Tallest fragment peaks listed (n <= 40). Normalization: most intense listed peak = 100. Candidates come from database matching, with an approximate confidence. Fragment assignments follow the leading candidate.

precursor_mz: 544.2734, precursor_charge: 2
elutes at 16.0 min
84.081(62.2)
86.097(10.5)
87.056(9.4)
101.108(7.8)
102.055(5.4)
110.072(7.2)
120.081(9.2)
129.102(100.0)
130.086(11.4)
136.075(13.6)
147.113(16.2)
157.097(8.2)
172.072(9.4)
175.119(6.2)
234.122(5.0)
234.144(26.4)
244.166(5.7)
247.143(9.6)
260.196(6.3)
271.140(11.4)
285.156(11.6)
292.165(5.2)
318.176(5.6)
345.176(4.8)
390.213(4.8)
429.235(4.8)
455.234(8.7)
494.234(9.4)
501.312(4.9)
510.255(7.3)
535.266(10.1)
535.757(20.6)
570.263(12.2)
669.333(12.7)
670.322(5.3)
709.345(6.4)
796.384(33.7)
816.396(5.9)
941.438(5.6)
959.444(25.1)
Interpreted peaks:
- 147.113: y1
- 234.144: y2
- 510.255: y4
- 709.345: y6
- 796.384: y7
- 959.444: y8
- 292.165: b2
- 941.438: b8
- 129.102: y1-H2O
- 130.086: y1-NH3
- 345.176: y3-H2O
- 101.108: a1
- 535.266: prec-H2O²⁺
- 535.757: prec-NH3²⁺
- 84.081: immonium K-NH3
- 102.055: immonium E
- 120.081: immonium F
- 136.075: immonium Y
ID: KYSAQFESK
Estimated confidence: 0.99
Modified residues: none
Elemental formula: C49H74N12O16
Monoisotopic mass: 1086.5346 Da
Precursor error: -2.1 ppm
Backbone bonds with an ion: 6 of 8
Protein's organism: Nasonia vitripennis
Neutral mass: 1086.532 Da

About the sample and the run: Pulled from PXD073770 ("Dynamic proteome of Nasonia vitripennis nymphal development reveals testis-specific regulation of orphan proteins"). The sample was taken from Nasonia vitripennis. Digestion enzyme: trypsin. The instrument in this experiment was Q Exactive HF.